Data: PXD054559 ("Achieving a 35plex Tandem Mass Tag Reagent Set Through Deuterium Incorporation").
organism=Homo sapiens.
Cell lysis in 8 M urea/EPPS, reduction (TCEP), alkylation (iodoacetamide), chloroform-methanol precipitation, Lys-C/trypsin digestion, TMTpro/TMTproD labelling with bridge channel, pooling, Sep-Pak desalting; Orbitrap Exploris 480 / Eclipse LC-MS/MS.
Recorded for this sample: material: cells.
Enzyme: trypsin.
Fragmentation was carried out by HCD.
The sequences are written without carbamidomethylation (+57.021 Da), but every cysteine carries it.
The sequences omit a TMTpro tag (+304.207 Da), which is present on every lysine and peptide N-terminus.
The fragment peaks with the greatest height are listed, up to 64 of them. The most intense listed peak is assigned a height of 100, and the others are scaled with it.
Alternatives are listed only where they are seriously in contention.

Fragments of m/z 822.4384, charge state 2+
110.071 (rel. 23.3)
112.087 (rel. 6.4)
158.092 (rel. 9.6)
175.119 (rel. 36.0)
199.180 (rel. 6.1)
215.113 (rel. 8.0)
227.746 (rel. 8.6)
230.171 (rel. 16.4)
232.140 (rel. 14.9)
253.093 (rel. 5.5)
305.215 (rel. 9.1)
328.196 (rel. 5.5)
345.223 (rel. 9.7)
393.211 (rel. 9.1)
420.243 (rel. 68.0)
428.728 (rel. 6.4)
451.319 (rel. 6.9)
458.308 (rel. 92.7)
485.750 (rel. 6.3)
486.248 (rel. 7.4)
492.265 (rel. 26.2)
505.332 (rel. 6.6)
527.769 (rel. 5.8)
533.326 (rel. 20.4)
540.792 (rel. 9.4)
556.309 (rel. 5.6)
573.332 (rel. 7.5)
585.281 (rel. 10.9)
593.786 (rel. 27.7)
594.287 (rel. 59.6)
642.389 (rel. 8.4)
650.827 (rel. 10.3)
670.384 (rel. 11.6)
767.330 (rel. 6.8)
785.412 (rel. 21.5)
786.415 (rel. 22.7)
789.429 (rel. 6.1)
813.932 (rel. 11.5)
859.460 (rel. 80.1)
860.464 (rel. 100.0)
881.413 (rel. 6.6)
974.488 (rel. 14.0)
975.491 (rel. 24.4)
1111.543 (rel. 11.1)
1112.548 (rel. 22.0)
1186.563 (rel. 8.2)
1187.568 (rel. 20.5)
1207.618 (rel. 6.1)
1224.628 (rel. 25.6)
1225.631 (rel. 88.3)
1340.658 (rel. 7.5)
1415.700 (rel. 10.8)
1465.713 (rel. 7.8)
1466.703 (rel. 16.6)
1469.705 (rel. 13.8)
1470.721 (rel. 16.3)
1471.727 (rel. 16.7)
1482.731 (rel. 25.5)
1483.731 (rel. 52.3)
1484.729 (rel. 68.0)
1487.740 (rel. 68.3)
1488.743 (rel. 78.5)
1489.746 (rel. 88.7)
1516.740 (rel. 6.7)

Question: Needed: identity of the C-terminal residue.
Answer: It is arginine (R).

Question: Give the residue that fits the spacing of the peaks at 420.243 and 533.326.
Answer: The distance between the peaks is 113.083, which fits the residue mass of leucine or isoleucine (L/I), 113.084.

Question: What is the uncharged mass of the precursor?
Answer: Computed: 1642.862 Da. Method: (m/z − 1.00728) × 2.

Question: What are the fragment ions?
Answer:
110.071: imm H
112.087: imm R-NH3
158.092: y1-NH3
175.119: y1
215.113: y2-NH3
232.140: y2
305.215: whole tag
328.196: y3-NH3
345.223: y3
420.243: b1
458.308: y4
485.750: b6++
486.248: b6++ 13C
505.332: a2
533.326: b2
556.309: y5-NH3
573.332: y5
593.786: b8++
642.389: a3
670.384: b3
785.412: b4
859.460: y8
974.488: y9
1111.543: y10
1186.563: b8
1224.628: y11

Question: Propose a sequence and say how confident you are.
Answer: DLHDANTDLIGR, 0.99